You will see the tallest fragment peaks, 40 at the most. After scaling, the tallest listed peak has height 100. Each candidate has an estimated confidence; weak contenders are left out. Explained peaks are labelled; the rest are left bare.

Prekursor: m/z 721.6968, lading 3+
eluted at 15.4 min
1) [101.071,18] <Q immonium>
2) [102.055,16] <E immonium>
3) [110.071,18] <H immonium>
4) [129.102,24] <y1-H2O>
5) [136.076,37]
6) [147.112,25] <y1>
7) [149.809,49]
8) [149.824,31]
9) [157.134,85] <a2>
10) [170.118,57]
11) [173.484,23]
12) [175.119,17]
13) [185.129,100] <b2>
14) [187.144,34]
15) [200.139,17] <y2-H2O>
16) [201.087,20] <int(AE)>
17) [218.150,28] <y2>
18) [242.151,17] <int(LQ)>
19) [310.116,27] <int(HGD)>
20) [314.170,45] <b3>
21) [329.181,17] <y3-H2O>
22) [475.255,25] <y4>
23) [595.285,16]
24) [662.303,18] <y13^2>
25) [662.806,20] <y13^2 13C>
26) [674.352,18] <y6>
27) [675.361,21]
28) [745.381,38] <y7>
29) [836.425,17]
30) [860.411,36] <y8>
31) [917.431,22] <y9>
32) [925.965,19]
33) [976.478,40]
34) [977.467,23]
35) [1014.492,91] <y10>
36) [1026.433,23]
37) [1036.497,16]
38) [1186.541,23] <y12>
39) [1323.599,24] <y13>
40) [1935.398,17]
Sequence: LAELQAK[+86.0368]HGDPGDAAQQEAK
Estimated confidence: high
Alternative assignments: n/a
Modifications: hydroxyisobutyrylation on K7
Elemental formula: C91H147N27O34
Calculated monoisotopic mass: 2162.0604 Da
Error: +3.8 ppm
Backbone bonds with an ion: 12 of 19
Protein match: Programmed cell death protein 5 (Pdcd5, P56812)
Position in protein: 14-33
Neutral mass: 2162.069 Da
Order not shown by the fragments: L1-A2, L4-K7, G9-D10, A15-Q16, Q17-E18

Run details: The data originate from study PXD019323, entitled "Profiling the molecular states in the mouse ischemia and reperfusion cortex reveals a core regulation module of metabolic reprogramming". The analysed material came from Mus musculus. Digest: trypsin. The fragmentation method was HCD, and the measurements were made on Q Exactive Plus.